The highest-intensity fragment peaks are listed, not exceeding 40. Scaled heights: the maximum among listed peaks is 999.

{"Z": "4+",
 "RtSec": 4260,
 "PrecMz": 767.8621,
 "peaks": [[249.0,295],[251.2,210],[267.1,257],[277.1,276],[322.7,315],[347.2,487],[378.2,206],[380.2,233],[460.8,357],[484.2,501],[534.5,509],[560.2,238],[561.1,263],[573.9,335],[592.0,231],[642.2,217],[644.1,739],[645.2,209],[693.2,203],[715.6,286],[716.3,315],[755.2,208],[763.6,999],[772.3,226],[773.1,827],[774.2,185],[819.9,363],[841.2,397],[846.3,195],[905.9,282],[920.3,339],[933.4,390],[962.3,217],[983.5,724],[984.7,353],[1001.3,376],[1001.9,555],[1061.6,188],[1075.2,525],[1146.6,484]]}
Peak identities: y3+ +GDR (347.2), y4+ +H (484.2), y5+ +C[Carbamidomethyl] (644.1), y5++ (322.7), y7+ +FE (920.3), y7++ (460.8), y9++ +DF (592.0), y13++ (841.2), y13+++ (561.1), y14++ +E (905.9), b5++ (277.1), b7++ +TT (378.2), b9+ +LD (983.5), b10+ +Y (1146.6), b10++ (573.9), b14++ (819.9), b17++ +FTD (1001.9), b18++ +F (1075.2), y12++ or y18+++ (772.3), y23+++ or y15++ (962.3), y5+ isotope (645.2), b9+ isotope (984.7)
Assignment: LADRPTTLDYIEHLFTDFFEC[Carbamidomethyl]HGDR (prob. 99%)
Intensity explained: 58%
Backbone bonds with an ion: 13 of 24
Species: Bacillus subtilis

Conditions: The analysed material came from Bacillus subtilis subsp. subtilis NCIB 3610 = ATCC 6051 = DSM 10. Sample conditions: strain: NCIB 3610; material: pellicle biofilm cells; time: 28 h. The proteins underwent trypsin digestion. MS/MS fragmentation: HCD. The fragment scans are low resolution (about ±0.5 m/z).